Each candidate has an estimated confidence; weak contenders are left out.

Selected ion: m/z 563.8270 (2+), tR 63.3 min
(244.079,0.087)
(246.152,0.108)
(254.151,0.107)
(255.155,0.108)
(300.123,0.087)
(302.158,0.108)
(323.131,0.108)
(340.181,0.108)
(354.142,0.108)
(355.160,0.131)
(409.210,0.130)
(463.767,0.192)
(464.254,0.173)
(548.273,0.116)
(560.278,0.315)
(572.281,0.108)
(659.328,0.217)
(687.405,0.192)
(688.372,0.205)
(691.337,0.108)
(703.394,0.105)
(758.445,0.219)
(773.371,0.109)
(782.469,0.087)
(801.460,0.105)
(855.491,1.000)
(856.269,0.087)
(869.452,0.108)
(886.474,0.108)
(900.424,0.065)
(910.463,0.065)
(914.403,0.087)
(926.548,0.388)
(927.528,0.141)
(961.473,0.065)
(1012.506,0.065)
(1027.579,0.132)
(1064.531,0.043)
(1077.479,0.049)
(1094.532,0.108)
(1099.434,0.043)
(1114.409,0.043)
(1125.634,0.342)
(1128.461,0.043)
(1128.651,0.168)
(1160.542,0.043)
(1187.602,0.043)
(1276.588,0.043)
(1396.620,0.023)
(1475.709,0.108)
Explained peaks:
y6 687.405
y7 +A 758.445
y8 +P 855.491
y9 +A 926.548
y9++ 463.767
y10 +T 1027.579
b3-H2O 254.151
internal PAGE 355.160
Shortlist: {"VTAPAGELQLK": "99%"}
Mods: none
Elemental formula: C50H87N13O16
Calculated monoisotopic mass: 1125.6394 Da
Precursor mass error: +0.1 ppm
Share of listed intensity explained: 34%
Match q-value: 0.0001
Measured neutral mass: 1125.639 Da

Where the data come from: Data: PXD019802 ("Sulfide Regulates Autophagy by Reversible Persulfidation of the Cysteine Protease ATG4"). Sample source (organism): Arabidopsis thaliana. Leaf proteins were tag-switch labelled and persulfidated proteins enriched on streptavidin beads, TCA/acetone precipitated and trypsin digested. Analysis by nano-LC-MS/MS on a TripleTOF 5600, with DDA for the spectral library and SWATH-DIA for quantitation. Sample conditions: genotype: wild type; material: leaf; treatment: abscisic acid; time: 3 h; medium: soil; extract: persulfidated proteins (tag-switch, streptavidin enrichment). Digestion protease: trypsin. Acquired on TripleTOF 5600.